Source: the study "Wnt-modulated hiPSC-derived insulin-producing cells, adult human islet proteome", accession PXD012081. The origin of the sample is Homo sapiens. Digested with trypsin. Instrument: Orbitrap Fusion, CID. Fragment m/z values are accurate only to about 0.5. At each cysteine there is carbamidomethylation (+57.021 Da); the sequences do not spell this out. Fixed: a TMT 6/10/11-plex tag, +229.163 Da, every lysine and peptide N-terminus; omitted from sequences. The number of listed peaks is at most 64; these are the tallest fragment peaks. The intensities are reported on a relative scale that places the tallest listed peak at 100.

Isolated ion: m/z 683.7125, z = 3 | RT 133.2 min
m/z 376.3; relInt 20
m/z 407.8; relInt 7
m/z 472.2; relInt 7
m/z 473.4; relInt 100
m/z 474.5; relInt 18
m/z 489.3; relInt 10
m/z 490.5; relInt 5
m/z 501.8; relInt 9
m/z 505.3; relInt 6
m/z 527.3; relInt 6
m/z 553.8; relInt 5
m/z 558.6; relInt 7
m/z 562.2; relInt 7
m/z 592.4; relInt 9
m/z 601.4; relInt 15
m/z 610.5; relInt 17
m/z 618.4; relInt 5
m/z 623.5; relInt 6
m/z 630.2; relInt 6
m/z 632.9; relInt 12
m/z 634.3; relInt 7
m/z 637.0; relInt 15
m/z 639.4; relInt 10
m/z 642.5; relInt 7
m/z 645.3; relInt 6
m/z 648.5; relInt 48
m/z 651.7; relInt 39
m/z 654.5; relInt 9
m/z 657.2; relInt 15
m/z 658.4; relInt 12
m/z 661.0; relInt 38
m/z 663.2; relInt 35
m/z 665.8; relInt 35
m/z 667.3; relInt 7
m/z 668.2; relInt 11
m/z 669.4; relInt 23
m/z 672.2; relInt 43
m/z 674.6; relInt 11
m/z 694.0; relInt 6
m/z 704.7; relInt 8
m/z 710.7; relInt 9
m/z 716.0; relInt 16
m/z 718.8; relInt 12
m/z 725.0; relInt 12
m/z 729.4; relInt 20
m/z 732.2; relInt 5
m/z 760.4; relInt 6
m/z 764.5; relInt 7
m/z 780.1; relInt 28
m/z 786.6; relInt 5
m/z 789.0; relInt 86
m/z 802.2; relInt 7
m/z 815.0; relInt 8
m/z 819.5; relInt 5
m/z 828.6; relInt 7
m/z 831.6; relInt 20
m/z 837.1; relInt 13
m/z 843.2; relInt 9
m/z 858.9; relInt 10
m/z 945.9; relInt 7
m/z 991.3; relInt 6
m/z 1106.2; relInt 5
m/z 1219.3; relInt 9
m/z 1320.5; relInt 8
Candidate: FGQVGLCDLTQQPK - very high, 99%
Molecular formula: C85[13C]8H151N21[15N]2O26S | Precursor mass error: +1.3 ppm | Matched intensity: 46% | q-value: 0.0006 | From protein: WD repeat-containing protein 76 (WDR76, Q9H967) | Order not fixed by the main ion series: G2-Q3, V4-L6, C7-D8
Fragment assignments:
m/z 376.3; relInt 20; annotation y1
m/z 407.8; relInt 7; annotation none
m/z 472.2; relInt 7; annotation none
m/z 473.4; relInt 100; annotation y2
m/z 474.5; relInt 18; annotation y2 isotope
m/z 489.3; relInt 10; annotation none
m/z 490.5; relInt 5; annotation none
m/z 501.8; relInt 9; annotation none
m/z 505.3; relInt 6; annotation none
m/z 527.3; relInt 6; annotation none
m/z 553.8; relInt 5; annotation b8 2+
m/z 558.6; relInt 7; annotation none
m/z 562.2; relInt 7; annotation b3
m/z 592.4; relInt 9; annotation none
m/z 601.4; relInt 15; annotation y3
m/z 610.5; relInt 17; annotation b9 2+
m/z 618.4; relInt 5; annotation none
m/z 623.5; relInt 6; annotation none
m/z 630.2; relInt 6; annotation none
m/z 632.9; relInt 12; annotation none
m/z 634.3; relInt 7; annotation none
m/z 637.0; relInt 15; annotation none
m/z 639.4; relInt 10; annotation none
m/z 642.5; relInt 7; annotation none
m/z 645.3; relInt 6; annotation none
m/z 648.5; relInt 48; annotation none
m/z 651.7; relInt 39; annotation b10-H2O 2+
m/z 654.5; relInt 9; annotation none
m/z 657.2; relInt 15; annotation none
m/z 658.4; relInt 12; annotation none
m/z 661.0; relInt 38; annotation b10 2+
m/z 663.2; relInt 35; annotation none
m/z 665.8; relInt 35; annotation none
m/z 667.3; relInt 7; annotation none
m/z 668.2; relInt 11; annotation none
m/z 669.4; relInt 23; annotation none
m/z 672.2; relInt 43; annotation none
m/z 674.6; relInt 11; annotation none
m/z 694.0; relInt 6; annotation none
m/z 704.7; relInt 8; annotation none
m/z 710.7; relInt 9; annotation none
m/z 716.0; relInt 16; annotation b11-H2O 2+
m/z 718.8; relInt 12; annotation none
m/z 725.0; relInt 12; annotation b11 2+
m/z 729.4; relInt 20; annotation y4
m/z 732.2; relInt 5; annotation none
m/z 760.4; relInt 6; annotation none
m/z 764.5; relInt 7; annotation none
m/z 780.1; relInt 28; annotation b12-H2O 2+
m/z 786.6; relInt 5; annotation none
m/z 789.0; relInt 86; annotation b12 2+
m/z 802.2; relInt 7; annotation none
m/z 815.0; relInt 8; annotation none
m/z 819.5; relInt 5; annotation none
m/z 828.6; relInt 7; annotation none
m/z 831.6; relInt 20; annotation b6
m/z 837.1; relInt 13; annotation y13 2+
m/z 843.2; relInt 9; annotation none
m/z 858.9; relInt 10; annotation none
m/z 945.9; relInt 7; annotation none
m/z 991.3; relInt 6; annotation none
m/z 1106.2; relInt 5; annotation none
m/z 1219.3; relInt 9; annotation none
m/z 1320.5; relInt 8; annotation none